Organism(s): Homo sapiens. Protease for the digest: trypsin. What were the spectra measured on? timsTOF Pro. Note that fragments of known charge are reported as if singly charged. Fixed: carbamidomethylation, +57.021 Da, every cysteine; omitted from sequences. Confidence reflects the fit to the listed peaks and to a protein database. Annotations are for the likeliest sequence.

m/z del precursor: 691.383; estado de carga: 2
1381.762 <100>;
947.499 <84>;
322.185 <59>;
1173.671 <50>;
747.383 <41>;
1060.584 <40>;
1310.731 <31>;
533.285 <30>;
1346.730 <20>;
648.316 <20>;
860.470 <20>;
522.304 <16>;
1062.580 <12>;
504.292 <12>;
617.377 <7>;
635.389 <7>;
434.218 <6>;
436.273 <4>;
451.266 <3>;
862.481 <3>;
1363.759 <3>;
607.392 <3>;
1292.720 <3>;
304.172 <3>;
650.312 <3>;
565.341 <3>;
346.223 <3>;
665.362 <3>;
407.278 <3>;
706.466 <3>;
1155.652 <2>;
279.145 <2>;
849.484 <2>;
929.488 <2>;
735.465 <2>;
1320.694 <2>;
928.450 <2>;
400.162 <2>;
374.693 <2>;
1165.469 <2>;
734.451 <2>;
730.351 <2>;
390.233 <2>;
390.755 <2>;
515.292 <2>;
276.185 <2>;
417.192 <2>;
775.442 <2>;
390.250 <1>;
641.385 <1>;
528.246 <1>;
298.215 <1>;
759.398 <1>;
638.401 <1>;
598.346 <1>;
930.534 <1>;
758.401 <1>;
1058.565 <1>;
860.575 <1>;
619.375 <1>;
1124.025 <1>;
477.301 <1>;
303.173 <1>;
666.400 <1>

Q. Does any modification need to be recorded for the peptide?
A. No, there is none to report.

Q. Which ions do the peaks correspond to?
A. 303.173 y2 +QR | 434.218 y3 +M | 533.285 y4 +V | 648.316 y5 +D | 747.383 y6 +V | 860.470 y7 +L | 947.499 y8 +S | 1060.584 y9 +L | 1173.671 y10 +L | 1310.731 y11 +H | 322.185 b3 +AHL | 522.304 b5 +LS | 635.389 b6 +L | 734.451 b7 +V | 849.484 b8 +D | 417.192 y3-NH3 | 730.351 y6-NH3 | 929.488 y8-H2O | 1155.652 y10-H2O | 1292.720 y11-H2O | 504.292 b5-H2O | 617.377 b6-H2O | 930.534 b9-H2O | 607.392 a6 | 706.466 a7 | 1381.762 precursor | 451.266 internal HLLS

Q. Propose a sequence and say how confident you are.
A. AHLLSLVDVMQR (secure, 99%)

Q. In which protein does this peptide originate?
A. von Willebrand factor (VWF, P04275), residues 1752 to 1763.